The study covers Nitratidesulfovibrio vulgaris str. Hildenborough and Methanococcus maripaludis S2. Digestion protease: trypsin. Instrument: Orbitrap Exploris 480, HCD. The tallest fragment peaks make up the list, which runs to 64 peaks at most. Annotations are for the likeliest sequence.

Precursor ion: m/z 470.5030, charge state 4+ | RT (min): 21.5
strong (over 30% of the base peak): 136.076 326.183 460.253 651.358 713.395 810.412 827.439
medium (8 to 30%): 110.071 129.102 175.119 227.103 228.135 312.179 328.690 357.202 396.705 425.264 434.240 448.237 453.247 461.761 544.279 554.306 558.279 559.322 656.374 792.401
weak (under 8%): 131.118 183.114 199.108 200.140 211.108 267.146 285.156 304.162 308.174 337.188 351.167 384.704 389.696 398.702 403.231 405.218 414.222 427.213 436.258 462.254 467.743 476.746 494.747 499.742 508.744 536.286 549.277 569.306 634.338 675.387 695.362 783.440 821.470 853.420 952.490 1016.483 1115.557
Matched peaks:
y1 +R	175.12
y2 +H	312.18
y3 +L	425.26
y4 +E	554.31
y5 +P	651.36
y5^2	326.18
y7 +GL	821.47
b8^2	398.70
b9^2 +V	448.24
b11 +YG	1115.56
b11^2	558.28
y5-NH3	634.34
y10-NH3^2	569.31
b8-H2O^2	389.70
b11-H2O^2	549.28
immonium H	110.07
immonium Y	136.08
Interpretation: HSGKIDSAVYGLPELHR (confident)
PTMs: none | Chemical formula: C83H131N25O25 | Mass error: +4.3 ppm | Intensity explained: 34% | Backbone bonds with an ion: 9 of 16 | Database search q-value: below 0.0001 | Organism: Methanococcus maripaludis | Neutral mass: 1877.983 Da | Residues whose order the peaks leave open: H1-A8